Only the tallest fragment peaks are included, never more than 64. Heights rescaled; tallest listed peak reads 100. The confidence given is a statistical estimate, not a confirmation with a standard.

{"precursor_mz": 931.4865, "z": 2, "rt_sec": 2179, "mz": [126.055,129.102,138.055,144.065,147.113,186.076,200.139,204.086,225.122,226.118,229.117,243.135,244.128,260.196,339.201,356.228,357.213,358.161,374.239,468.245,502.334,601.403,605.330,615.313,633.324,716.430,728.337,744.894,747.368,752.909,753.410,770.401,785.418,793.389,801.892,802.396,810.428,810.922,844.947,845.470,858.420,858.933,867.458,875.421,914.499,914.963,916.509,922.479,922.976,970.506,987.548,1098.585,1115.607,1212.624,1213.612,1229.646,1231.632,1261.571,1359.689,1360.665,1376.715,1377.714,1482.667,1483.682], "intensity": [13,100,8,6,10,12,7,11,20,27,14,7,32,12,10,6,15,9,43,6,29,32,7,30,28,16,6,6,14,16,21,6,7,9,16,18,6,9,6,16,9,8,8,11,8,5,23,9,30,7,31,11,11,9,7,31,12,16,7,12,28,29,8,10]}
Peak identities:
ion	m/z
y1	147.113
y2	260.196
y3	374.239
y4	502.334
y5	601.403
y6	716.430
y7	845.470
y8	916.509
y9	987.548
y10	1115.607
y11	1229.646
y12	1376.715
y13^2	752.909
y14^2	810.428
b2	243.135
b3	358.161
b5	633.324
b6	747.368
b7	875.421
b11	1261.571
b14^2	801.892
y1-H2O	129.102
y3-H2O	356.228
y3-NH3	357.213
y10-NH3	1098.585
y11-NH3	1212.624
y12-NH3	1359.689
b2-H2O	225.122
b4-H2O	468.245
b5-H2O	615.313
a5	605.330
parent-H2O^2	922.479
parent-NH3^2	922.976
internal LD	229.117
internal DK	244.128
y13^2 13C	753.410
b14^2 13C	802.396
y14^2 13C	810.922
y12 13C	1377.714
Ranking: {"(ac)-SLDKFNQAAEDVKNLK": "firm"}
Mods: acetylation on the N-terminus | Theoretical neutral mass: 1860.9581 Da | Intensity explained: 77% | Cleavages seen: 14 of 15 | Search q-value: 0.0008 | Residues whose order the peaks leave open: S1-L2

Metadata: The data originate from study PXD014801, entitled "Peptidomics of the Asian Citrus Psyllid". The origin of the sample is Diaphorina citri. Proteolytic digestion was not part of the sample preparation. Acquired on Orbitrap Fusion Lumos.